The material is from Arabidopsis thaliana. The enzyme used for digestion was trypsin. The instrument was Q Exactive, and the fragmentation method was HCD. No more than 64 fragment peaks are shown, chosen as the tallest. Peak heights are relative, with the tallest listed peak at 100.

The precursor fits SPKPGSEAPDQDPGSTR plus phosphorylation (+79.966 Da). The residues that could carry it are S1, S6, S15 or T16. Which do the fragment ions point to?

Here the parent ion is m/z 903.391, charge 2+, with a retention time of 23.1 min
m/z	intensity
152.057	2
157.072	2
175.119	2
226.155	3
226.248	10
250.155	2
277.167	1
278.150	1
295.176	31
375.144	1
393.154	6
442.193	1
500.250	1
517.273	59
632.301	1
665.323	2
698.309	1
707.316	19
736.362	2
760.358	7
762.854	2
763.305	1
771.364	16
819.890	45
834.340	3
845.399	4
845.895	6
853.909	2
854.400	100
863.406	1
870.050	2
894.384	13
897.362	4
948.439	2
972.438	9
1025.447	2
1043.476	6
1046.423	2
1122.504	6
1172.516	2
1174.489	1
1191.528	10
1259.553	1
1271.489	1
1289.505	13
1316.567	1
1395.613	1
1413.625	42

The peptide is S(+79.97)PKPGSEAPDQDPGSTR, with the modification on S1. The evidence from y14^2 at 707.316, y16^2 at 819.890 and y14 at 1413.625 fits S1 and not S6. Putting the modification on S1 matches y5 at 517.273, y16^2 at 819.890 and y14 at 1413.625; putting it on S15 does not. A modification at S1 accounts for y5 at 517.273, y16^2 at 819.890 and y14 at 1413.625, whereas one at T16 does not.

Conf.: confident, 99%
Assignments:
175.119: y1
226.155: internal PK
295.176: b3-98
375.144: b3-18
393.154: b3
442.193: internal PGSEA
500.250: y5-17
517.273: y5
632.301: y6
665.323: b7-98
698.309: y14-18^2
707.316: y14^2
736.362: b8-98
760.358: y7
762.854: y15-17^2
763.305: b7
771.364: y15^2
819.890: y16^2
834.340: b8
854.400: precursor-98^2
894.384: precursor-18^2
948.439: b10-98
972.438: y9
1043.476: y10
1046.423: b10
1172.516: y11
1191.528: b12-98
1259.553: y12
1271.489: b12-18
1289.505: b12
1316.567: y13
1395.613: y14-18
1413.625: y14